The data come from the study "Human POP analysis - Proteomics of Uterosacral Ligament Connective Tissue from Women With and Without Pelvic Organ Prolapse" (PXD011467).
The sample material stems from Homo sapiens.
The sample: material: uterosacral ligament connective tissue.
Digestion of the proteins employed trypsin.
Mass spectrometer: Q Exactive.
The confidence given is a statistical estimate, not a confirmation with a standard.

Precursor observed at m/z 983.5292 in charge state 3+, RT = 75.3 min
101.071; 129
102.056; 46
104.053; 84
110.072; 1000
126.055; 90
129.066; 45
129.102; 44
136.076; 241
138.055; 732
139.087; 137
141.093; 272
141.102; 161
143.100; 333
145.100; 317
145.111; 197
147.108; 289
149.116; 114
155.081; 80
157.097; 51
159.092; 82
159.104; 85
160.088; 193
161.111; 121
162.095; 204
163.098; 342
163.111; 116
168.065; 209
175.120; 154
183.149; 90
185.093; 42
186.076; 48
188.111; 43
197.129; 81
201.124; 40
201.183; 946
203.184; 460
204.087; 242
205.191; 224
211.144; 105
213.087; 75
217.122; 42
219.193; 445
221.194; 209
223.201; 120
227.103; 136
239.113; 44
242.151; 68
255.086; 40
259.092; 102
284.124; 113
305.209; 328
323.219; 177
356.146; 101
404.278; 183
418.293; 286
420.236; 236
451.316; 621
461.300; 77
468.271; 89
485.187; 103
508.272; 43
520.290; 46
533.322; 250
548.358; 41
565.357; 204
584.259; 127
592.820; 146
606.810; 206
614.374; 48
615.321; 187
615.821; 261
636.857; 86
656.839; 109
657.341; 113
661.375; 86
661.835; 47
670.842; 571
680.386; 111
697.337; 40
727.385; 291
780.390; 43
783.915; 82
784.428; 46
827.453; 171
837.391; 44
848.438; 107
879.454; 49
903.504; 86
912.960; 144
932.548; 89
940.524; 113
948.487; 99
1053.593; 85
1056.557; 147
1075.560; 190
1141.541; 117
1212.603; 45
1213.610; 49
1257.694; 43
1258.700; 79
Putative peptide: [iTRAQ8plex]-IDQLEGDHQLIQ[Deamidated]EALIFDNK[iTRAQ8plex] [high]
Molecular formula: C117[13C]14H210N32[15N]2O42
Calculated monoisotopic mass: 2947.5752 Da
Matched intensity: 32%
Bonds covered: 17 of 19
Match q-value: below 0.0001
Fragment assignments:
  101.071 Imm-Q
  102.056 Imm-E
  110.072 Imm-H
  305.209 whole tag
  418.293 b1
  451.316 y1
  533.322 b2
  565.357 y2
  606.810 b8++
  661.375 b3
  661.835 b9-H2O++
  670.842 b9++
  680.386 y3
  727.385 b10++
  783.915 b11++
  827.453 y4
  848.438 b12++
  903.504 b5
  912.960 b13++
  940.524 y5
  948.487 b14++
  1075.560 b7
  1212.603 b8
  1213.610 b8 isotope